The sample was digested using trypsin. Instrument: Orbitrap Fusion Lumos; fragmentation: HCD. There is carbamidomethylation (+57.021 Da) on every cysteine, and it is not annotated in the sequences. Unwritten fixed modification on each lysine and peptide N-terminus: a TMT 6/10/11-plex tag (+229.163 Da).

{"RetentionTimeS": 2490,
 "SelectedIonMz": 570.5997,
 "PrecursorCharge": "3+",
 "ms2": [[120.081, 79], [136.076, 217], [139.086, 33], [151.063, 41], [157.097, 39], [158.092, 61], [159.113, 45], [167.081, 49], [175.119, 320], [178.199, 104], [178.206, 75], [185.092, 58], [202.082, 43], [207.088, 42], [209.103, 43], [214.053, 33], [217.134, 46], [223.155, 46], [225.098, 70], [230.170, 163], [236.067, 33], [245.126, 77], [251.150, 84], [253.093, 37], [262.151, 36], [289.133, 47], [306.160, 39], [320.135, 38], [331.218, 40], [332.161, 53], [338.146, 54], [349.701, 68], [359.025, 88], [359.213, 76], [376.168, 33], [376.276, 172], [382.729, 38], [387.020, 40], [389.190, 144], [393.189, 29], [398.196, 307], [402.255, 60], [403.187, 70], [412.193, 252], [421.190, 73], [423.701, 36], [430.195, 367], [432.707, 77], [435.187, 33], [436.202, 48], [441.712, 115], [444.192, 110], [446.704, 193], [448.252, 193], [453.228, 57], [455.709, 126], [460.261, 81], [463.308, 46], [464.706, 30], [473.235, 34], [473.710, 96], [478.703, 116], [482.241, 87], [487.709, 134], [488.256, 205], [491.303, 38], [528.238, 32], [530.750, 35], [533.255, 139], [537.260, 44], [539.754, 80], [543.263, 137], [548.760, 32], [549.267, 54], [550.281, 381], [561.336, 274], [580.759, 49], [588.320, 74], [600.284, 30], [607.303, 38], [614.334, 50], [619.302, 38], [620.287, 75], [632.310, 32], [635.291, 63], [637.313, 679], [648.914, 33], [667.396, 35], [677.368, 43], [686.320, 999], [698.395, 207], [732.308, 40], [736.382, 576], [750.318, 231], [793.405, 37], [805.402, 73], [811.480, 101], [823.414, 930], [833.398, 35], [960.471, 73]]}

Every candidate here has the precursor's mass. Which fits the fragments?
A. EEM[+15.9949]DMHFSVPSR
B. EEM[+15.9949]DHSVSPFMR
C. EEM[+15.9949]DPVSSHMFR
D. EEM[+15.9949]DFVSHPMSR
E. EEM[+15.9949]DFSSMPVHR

EEM[+15.9949]DHSVSPFMR, option B.

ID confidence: 99%
Annotated peaks: b4-CH4SO 686.32, y7 823.41, y5 637.31, y6 736.38, y4 550.28, y1 175.12, b4 750.32, b2 488.26, tag ion 230.17, y4-NH3 533.26, b6++ 487.71, b6-H2O++ 478.70, b5++ 444.19, a2 460.26, imm. F 120.08, b1 359.21, y5-NH3 620.29, y7-H2O 805.40, y8 960.47, internal-HS 225.10, b3 635.29, y1-NH3 158.09, internal-SP 185.09, y3 453.23, precursor-CH4SO+++ 549.27, internal-SPF 332.16, internal-SP-H2O 167.08, b8++ 580.76, y3-NH3 436.20, y2-NH3 289.13, internal-HS-H2O 207.09, b4-H2O 732.31, a1 331.22, y2 306.16, internal-SP-CO 157.10, y5-H2O 619.30, a3 607.30, internal-DH 253.09, internal-PFM 376.17, b5-H2O++ 435.19, b7-H2O++ 528.24